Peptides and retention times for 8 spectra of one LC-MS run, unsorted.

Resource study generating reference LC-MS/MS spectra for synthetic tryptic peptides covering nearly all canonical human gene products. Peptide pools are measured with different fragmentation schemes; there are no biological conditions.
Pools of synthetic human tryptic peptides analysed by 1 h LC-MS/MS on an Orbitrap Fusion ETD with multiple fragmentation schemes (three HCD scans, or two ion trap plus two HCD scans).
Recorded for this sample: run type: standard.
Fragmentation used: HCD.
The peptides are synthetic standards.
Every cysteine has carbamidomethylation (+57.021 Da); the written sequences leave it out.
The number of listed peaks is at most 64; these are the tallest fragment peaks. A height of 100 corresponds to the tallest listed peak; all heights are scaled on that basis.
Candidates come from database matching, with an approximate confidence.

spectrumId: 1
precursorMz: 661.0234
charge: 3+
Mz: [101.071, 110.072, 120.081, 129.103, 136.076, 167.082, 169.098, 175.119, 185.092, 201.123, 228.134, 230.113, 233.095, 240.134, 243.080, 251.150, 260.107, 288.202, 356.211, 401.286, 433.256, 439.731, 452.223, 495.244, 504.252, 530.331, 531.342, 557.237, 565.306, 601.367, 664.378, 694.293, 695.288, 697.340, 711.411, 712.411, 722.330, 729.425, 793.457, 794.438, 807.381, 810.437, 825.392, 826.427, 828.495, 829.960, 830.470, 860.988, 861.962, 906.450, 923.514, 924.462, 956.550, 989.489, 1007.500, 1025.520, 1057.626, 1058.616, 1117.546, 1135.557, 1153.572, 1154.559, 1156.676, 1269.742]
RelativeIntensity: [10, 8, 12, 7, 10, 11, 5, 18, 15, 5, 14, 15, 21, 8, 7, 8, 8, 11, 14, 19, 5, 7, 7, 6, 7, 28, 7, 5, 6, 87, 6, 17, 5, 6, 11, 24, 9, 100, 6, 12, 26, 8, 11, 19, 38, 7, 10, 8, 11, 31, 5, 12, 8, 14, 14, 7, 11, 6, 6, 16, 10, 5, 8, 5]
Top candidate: EMSNLHLVTQVQAELLR - 99%
Marked peaks:
101.071: Q immonium
110.072: H immonium
175.119: y1
201.123: int VT
228.134: int NL
230.113: int TQ
233.095: a2
243.080: b2-H2O
251.150: int LH
288.202: y2
356.211: y6-H2O++
401.286: y3
452.223: int SNLH
504.252: b9-H2O++
530.331: y4
557.237: b5-H2O
601.367: y5
694.293: b6-H2O
695.288: b6-NH3
711.411: y6-H2O
729.425: y6
807.381: b7-H2O
825.392: b7
828.495: y7
860.988: y15++
906.450: b8-H2O
924.462: b8
956.550: y8
1007.500: b9-H2O
1135.557: b10-H2O
1153.572: b10
1156.676: y10
1269.742: y11
Eluted at 47.5 min

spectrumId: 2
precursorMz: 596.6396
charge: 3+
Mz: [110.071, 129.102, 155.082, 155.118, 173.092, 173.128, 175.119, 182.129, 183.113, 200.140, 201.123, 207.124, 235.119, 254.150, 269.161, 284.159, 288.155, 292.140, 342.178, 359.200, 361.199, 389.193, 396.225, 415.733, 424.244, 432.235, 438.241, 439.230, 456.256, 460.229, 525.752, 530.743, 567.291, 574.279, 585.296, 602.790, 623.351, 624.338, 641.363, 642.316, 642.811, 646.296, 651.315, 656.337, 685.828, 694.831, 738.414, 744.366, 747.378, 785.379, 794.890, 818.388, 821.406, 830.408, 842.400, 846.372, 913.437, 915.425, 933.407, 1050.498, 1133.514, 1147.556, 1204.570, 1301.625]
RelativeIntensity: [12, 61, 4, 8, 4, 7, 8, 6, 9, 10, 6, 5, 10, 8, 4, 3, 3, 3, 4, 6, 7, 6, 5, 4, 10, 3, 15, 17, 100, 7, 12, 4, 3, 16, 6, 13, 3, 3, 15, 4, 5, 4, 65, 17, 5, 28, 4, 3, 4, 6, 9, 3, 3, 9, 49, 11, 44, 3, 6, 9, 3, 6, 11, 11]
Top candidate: KATVSPGPHAGEAEPPSR - 99%
Marked peaks:
110.071: H immonium
155.082: int PG
173.092: int AT
173.128: int TV-CO
175.119: y1
182.129: b2-H2O
183.113: b2-NH3
200.140: b2
201.123: int TV
207.124: int PH-CO
235.119: int PH
284.159: b3-NH3
288.155: int TVS
292.140: int GPH
342.178: y3-NH3
359.200: y3
361.199: b8-NH3++
389.193: int PGPH
438.241: b9++
439.230: y4-NH3
456.256: y4
460.229: int PGPHA
525.752: y10++
567.291: y5-H2O
574.279: y11++
585.296: y5
602.790: y12++
623.351: b7-H2O
624.338: b7-NH3
641.363: b7
642.316: y13-H2O++
651.315: y13++
656.337: y6
685.828: y14-H2O++
694.831: y14++
738.414: b8
744.366: y15++
785.379: y7
794.890: y16++
821.406: y17-H2O++
830.408: y17++
842.400: y8
913.437: y9
1050.498: y10
1147.556: y11
1204.570: y12
1301.625: y13
Eluted at 15.0 min

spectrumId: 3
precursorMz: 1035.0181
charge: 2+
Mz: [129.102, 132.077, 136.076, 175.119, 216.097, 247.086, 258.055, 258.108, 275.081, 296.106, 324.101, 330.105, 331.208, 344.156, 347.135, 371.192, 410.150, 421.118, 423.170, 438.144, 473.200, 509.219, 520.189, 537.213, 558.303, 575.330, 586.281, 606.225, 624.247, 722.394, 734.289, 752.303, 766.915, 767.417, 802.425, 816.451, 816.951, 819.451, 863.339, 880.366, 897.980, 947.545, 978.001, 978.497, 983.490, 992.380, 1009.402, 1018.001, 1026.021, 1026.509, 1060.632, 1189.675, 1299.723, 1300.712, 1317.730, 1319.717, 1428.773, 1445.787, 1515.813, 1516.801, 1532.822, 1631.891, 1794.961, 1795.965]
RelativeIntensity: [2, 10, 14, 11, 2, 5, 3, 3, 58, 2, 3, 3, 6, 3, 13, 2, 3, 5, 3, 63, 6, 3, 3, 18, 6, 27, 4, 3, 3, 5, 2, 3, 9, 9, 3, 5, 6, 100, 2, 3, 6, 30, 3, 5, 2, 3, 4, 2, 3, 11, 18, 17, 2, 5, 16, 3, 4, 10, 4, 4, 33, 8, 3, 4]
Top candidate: NCYVSQQELKPFPFGVR - 99%
Marked peaks:
136.076: Y immonium
175.119: y1
216.097: int SQ
247.086: a2
258.055: b2-NH3
258.108: int QE
275.081: b2
296.106: int CY-CO
324.101: int CY
331.208: y3
344.156: int SQQ
371.192: int QEL
410.150: a3
421.118: b3-NH3
423.170: int CYV
438.144: b3
473.200: int SQQE
509.219: a4
520.189: b4-NH3
537.213: b4
558.303: y5-NH3
575.330: y5
624.247: b5
722.394: y6
734.289: b6-H2O
752.303: b6
766.915: y13++
767.417: y13++ 13C
802.425: y7-NH3
816.451: y14++
816.951: y14++ 13C
819.451: y7
863.339: b7-NH3
880.366: b7
897.980: y15++
947.545: y8
978.001: y16++
978.497: y16++ 13C
992.380: b8-NH3
1009.402: b8
1026.021: prec-H2O++
1026.509: prec-NH3++
1060.632: y9
1189.675: y10
1299.723: y11-H2O
1300.712: y11-NH3
1317.730: y11
1428.773: y12-NH3
1445.787: y12
1532.822: y13
1631.891: y14
1794.961: y15
1795.965: y15 13C
Eluted at 41.4 min

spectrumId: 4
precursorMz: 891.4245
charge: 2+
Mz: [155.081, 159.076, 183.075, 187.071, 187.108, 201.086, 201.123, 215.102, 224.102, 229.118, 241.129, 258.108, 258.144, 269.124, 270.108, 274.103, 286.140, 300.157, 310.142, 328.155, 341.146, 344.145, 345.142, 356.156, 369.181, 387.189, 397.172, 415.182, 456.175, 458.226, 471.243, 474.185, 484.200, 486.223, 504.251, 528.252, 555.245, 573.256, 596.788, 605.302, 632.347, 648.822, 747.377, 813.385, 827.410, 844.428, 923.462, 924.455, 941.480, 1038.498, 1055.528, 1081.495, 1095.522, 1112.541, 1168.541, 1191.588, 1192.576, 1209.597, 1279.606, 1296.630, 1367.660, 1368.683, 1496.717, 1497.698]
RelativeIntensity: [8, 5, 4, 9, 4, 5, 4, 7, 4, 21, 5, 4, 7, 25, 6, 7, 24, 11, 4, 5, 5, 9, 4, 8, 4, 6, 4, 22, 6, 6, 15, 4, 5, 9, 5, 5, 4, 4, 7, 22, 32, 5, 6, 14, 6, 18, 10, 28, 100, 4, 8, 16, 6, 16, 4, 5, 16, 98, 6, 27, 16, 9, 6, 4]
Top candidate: ADVEASPGNPPDRQNSK - 99%
Marked peaks:
155.081: int PG
159.076: a2
183.075: int EA-H2O
187.071: b2
187.108: int DV-CO
201.086: int EA
201.123: int VE-CO
215.102: int DV
229.118: int VE
258.144: a3
269.124: int PGN
286.140: b3
300.157: int VEA
310.142: int PPD
344.145: int DVE
356.156: int SPGN
387.189: a4
397.172: b4-H2O
415.182: b4
458.226: a5
471.243: y8++
486.223: b5
555.245: b6-H2O
573.256: b6
596.788: y11-NH3++
605.302: y11++
632.347: y5
648.822: y12++
747.377: y6
827.410: y7-NH3
844.428: y7
923.462: y8-H2O
924.455: y8-NH3
941.480: y8
1038.498: y9-NH3
1055.528: y9
1095.522: y10-NH3
1112.541: y10
1191.588: y11-H2O
1192.576: y11-NH3
1209.597: y11
1279.606: y12-NH3
1296.630: y12
1367.660: y13
1496.717: y14
Eluted at 14.6 min

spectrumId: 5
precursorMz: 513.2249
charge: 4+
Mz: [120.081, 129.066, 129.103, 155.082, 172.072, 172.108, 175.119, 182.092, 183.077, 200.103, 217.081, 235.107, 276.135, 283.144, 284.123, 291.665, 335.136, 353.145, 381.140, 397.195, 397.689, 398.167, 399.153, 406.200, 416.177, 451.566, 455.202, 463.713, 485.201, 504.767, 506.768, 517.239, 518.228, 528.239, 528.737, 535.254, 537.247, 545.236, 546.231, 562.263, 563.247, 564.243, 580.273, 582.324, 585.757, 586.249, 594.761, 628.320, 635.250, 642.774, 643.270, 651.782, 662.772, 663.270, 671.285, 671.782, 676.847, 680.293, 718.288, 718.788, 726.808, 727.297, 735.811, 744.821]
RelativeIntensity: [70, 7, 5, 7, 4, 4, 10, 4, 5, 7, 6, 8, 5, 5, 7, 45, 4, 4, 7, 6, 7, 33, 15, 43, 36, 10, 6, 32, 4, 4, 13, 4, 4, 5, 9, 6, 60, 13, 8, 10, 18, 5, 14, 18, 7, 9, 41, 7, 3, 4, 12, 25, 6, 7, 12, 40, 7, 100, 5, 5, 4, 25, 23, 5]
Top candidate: QATDFQGNDFDNDHNRR - 99%
Marked peaks:
120.081: F immonium
172.072: int GN
172.108: a2
175.119: y1
182.092: b2-H2O
183.077: b2-NH3
200.103: b2
217.081: int TD
276.135: int FQ
283.144: b3-H2O
284.123: b3-NH3
291.665: y4++
397.195: y6-H2O++
397.689: y6-NH3++
398.167: b4-H2O
399.153: b4-NH3
406.200: y6++
416.177: b4
455.202: y7-NH3++
463.713: y7++
528.239: y8-H2O++
528.737: y8-NH3++
535.254: a5
537.247: y8++
545.236: b5-H2O
563.247: b5
582.324: y4
585.757: y9-H2O++
586.249: y9-NH3++
594.761: y9++
642.774: y10-H2O++
643.270: y10-NH3++
651.782: y10++
671.285: y11-H2O++
671.782: y11-NH3++
680.293: y11++
735.811: y12-NH3++
Eluted at 20.5 min

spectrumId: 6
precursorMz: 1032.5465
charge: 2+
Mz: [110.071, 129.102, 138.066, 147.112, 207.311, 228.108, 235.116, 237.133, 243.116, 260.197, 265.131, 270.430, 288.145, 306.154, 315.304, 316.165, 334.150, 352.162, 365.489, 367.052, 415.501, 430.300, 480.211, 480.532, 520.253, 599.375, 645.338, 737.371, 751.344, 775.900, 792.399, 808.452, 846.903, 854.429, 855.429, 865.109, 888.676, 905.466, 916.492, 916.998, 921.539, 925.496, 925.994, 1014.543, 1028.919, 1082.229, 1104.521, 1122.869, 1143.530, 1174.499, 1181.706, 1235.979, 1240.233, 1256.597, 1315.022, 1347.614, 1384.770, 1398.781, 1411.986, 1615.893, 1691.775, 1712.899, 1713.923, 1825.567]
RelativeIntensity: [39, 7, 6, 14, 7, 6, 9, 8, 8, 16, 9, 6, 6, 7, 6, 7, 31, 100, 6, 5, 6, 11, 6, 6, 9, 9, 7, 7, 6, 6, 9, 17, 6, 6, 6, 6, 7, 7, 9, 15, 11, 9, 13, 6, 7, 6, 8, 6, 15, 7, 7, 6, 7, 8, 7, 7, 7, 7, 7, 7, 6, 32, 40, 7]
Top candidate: DVHPAFSEFLINTYGILK - 99%
Marked peaks:
110.071: H immonium
129.102: y1-H2O
147.112: y1
237.133: int VH
260.197: y2
306.154: int HPA
316.165: int PAF
334.150: b3-H2O
352.162: b3
430.300: y4
520.253: b5
808.452: y7
916.492: y16-H2O++
916.998: y16-NH3++
921.539: y8
925.496: y16++
925.994: y16++ 13C
1143.530: b10
1181.706: y10
1615.893: y14
1691.775: b15
1712.899: y15
Eluted at 57.3 min

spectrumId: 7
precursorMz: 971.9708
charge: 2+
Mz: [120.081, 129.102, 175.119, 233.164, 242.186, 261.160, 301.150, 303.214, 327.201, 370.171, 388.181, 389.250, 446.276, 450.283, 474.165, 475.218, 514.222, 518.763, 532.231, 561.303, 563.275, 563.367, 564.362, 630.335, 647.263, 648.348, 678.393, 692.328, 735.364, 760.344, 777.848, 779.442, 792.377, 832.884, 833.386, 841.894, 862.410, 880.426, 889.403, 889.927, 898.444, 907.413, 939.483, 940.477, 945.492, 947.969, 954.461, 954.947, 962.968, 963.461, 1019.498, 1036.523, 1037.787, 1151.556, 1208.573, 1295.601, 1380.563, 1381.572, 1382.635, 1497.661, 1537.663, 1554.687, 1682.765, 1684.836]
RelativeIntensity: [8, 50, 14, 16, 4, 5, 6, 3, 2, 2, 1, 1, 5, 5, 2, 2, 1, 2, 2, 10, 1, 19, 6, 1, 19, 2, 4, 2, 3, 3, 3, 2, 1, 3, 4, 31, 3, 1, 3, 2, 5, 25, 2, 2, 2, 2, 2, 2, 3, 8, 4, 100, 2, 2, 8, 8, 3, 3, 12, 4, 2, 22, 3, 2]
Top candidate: FLKGDSSGDPCTDLFKR - 99%
Marked peaks:
120.081: F immonium
175.119: y1
233.164: a2
242.186: int LK
261.160: b2
301.150: int KGD
303.214: y2
388.181: b8-NH3++
389.250: b3
446.276: b4
450.283: y3
474.165: int DPCT
518.763: y8++
561.303: b5
563.367: y4
678.393: y5
735.364: b7
777.848: y14++
779.442: y6
832.884: y15-H2O++
833.386: y15-NH3++
841.894: y15++
889.403: b9-H2O
889.927: y16-NH3++
898.444: y16++
907.413: b9
962.968: prec-H2O++
963.461: prec-NH3++
1019.498: y8-NH3
1036.523: y8
1151.556: y9
1208.573: y10
1295.601: y11
1380.563: b13
1381.572: b13 13C
1382.635: y12
1497.661: y13
1537.663: y14-NH3
1554.687: y14
1682.765: y15
Eluted at 31.6 min

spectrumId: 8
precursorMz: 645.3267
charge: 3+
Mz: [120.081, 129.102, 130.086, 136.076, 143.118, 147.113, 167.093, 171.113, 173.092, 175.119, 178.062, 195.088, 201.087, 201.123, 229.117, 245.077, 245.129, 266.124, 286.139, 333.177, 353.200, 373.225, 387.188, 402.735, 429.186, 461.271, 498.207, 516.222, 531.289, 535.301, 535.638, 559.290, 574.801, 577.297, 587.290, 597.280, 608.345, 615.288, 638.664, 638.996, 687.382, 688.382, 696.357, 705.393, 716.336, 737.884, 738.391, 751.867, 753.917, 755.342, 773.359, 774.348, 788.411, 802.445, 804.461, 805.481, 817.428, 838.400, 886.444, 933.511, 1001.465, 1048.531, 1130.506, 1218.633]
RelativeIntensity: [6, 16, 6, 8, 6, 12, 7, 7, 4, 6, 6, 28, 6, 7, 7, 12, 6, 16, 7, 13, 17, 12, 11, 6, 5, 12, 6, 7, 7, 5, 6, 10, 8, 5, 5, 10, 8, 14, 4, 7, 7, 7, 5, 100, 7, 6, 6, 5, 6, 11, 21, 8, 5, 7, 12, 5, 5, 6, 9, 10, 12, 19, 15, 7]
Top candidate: GHAYSVTGLDEVPFKGEK - 99%
Marked peaks:
120.081: F immonium
129.102: y1-H2O
130.086: y1-NH3
136.076: Y immonium
143.118: int GL-CO
147.113: y1
167.093: y3++
171.113: int GL
195.088: b2
201.123: int VT
229.117: int LD
245.077: int DE
245.129: int PF
266.124: b3
286.139: int GLD
333.177: y3
353.200: y6++
373.225: int PFK
387.188: int TGLD
402.735: y7++
429.186: b4
461.271: y4
498.207: b5-H2O
516.222: b5
559.290: int PFKGE
587.290: a6
597.280: b6-H2O
608.345: y5
615.288: b6
687.382: y6-H2O
705.393: y6
716.336: b7
755.342: b8-H2O
773.359: b8
804.461: y7
886.444: b9
933.511: y8
1001.465: b10
1048.531: y9
1130.506: b11
1218.633: y11
Eluted at 33.2 min